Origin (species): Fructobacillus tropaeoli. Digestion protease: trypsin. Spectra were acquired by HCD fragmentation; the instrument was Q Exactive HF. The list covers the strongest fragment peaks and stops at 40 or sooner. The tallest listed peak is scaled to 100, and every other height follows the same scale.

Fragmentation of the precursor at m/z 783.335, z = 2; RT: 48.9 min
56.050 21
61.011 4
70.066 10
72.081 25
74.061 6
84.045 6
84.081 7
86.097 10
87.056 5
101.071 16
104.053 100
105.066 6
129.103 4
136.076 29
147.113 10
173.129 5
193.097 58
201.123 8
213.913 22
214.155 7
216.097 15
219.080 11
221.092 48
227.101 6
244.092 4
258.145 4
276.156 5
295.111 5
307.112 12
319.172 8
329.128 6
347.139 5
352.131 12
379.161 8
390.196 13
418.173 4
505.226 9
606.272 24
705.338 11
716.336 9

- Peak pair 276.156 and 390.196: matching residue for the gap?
  Gap of 114.040 observed, consistent with residue mass 114.043 for asparagine (N).

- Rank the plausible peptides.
  GYMSQYMVTDNEK (confidence 0.99)

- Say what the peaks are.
  imm. V	72.081
imm. T	74.061
imm. E-18	84.045
imm. K-17	84.081
imm. N	87.056
imm. Q	101.071
imm. M	104.053
y1-18	129.103
imm. Y	136.076
y1	147.113
internal-VT-28	173.129
a2	193.097
internal-VT	201.123
internal-SQ	216.097
internal-MS	219.080
b2	221.092
internal-NE	244.092
y2-18	258.145
y2	276.156
internal-YM	295.111
internal-MSQ-18	329.128
internal-MSQ	347.139
b3	352.131
internal-SQY	379.161
y3	390.196
y4	505.226
y5	606.272
y6	705.338

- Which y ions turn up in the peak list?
  y1, y2, y3, y4, y5 and y6.

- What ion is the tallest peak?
  Identity of m/z 104.053: imm. M - the immonium ion of methionine.

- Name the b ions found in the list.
  b2 and b3.